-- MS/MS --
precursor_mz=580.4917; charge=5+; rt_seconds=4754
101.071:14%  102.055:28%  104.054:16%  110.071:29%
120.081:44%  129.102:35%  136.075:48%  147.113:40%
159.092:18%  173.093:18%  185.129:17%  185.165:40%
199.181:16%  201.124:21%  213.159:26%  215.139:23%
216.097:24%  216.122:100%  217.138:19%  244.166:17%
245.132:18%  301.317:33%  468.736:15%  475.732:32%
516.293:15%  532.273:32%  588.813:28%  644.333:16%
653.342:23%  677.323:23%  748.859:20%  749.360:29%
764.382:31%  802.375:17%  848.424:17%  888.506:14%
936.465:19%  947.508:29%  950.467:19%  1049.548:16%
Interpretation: YFLRNNQITAEDGAEILWSHAANHK, probability 90%
Formula: C129H192N38O39
Monoisotopic mass: 2897.4209 Da
Precursor error: +0.4 ppm
Share of listed intensity explained: 47%
Bond coverage: 8 of 24
Taxon: Mus musculus
Precursor neutral mass: 2897.422 Da
Stretches of unproven order: Y1-Q7, T9-A14, S19-H24
Fragment matches: 101.07 = immonium Q, 102.06 = immonium E, 110.07 = immonium H, 120.08 = immonium F, 129.10 = y1-H2O, 136.08 = immonium Y, 147.11 = y1, 159.09 = immonium W, 468.74 = b7²⁺, 475.73 = y8²⁺, 532.27 = y9²⁺, 588.81 = y10²⁺, 644.33 = y11-H2O²⁺, 653.34 = y11²⁺, 764.38 = y7, 936.47 = b7, 950.47 = y8, 1049.55 = b8

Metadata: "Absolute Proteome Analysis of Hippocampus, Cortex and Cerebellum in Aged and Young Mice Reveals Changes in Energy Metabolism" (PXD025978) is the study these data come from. The sample under study is from Mus musculus. Recorded for this sample: strain: C57BL/10J; extract: SDS lysate, MED FASP LysC and trypsin digest. Digested with trypsin. Mass spectrometer Q Exactive HF, fragmentation HCD.